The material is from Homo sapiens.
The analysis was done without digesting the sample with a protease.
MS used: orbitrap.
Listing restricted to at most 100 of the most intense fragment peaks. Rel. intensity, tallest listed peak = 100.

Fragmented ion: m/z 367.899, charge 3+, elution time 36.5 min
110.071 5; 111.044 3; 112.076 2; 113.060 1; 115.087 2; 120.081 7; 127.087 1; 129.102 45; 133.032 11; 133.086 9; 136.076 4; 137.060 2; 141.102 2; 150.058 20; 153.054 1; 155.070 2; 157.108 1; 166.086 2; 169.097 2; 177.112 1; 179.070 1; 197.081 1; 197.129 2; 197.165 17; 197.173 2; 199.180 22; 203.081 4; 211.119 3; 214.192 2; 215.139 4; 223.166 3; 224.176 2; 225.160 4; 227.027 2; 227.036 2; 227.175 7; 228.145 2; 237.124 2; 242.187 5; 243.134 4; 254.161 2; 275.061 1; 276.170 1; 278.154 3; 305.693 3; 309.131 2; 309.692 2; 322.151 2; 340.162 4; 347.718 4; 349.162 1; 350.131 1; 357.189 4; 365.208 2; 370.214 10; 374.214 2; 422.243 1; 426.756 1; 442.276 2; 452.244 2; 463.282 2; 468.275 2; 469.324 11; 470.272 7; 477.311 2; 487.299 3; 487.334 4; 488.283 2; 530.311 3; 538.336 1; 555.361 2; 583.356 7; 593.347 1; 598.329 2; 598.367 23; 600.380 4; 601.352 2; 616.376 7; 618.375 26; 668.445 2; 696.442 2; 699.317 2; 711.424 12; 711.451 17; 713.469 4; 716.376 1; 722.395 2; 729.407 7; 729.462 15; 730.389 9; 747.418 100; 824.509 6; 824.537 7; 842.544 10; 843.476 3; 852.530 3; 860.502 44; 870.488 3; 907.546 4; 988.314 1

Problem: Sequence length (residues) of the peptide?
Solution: It contains 9 residues.

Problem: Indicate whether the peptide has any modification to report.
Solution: Nope.

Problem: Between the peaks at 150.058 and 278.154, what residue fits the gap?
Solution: The difference is 128.096, which corresponds to lysine (K), residue mass 128.095.

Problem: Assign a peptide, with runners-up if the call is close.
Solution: KIIEARLKM (confident, 99%)

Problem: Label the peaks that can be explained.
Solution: 150.058 y1, 199.180 II-CO internal, 214.192 a2, 215.139 IE-CO internal, 224.176 b2-H2O, 225.160 b2-NH3, 227.175 II internal, 228.145 AR internal, 242.187 b2, 243.134 IE internal, 278.154 y2, 309.692 y5 2+, 347.718 b6-NH3 2+, 357.189 EAR internal, 365.208 y6-H2O 2+, 374.214 y6 2+, 422.243 y7-NH3 2+, 469.324 ARLK internal, 470.272 IEAR internal, 487.299 y8 2+, 530.311 y4-NH3, 601.352 y5-NH3, 618.375 y5, 711.451 b6, 729.407 y6-H2O, 730.389 y6-NH3, 747.418 y6, 824.537 b7, 843.476 y7-NH3, 860.502 y7